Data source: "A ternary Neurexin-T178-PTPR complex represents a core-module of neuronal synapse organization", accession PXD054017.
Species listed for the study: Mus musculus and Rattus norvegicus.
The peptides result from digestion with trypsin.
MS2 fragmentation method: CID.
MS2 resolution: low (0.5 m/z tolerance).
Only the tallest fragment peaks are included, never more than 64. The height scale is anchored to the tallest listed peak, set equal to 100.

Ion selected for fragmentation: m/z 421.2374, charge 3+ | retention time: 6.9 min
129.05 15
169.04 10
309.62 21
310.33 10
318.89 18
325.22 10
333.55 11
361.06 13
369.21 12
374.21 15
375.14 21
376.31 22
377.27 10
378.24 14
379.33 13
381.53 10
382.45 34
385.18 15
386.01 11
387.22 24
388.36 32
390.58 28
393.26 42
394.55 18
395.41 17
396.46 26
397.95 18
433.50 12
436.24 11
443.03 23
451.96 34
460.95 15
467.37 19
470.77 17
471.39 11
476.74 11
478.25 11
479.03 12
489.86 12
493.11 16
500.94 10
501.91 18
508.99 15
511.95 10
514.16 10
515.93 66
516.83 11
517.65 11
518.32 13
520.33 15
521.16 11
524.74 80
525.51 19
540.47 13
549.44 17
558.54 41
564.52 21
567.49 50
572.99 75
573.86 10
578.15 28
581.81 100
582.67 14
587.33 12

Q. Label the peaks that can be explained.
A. 388.36 (y3 +KLK) | 396.46 (y6 2+ +HEH) | 460.95 (y7 2+ +E) | 524.74 (y8 2+ +K) | 581.81 (y9 2+ +N) | 471.39 (b4) | 369.21 (b6 2+ +HE) | 501.91 (b8 2+ +HK) | 558.54 (b9 2+ +L)

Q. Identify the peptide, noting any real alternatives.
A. VNKEHEHKLK
Assignment confidence: 99%

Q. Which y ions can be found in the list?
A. y3, y6, y7, y8 and y9.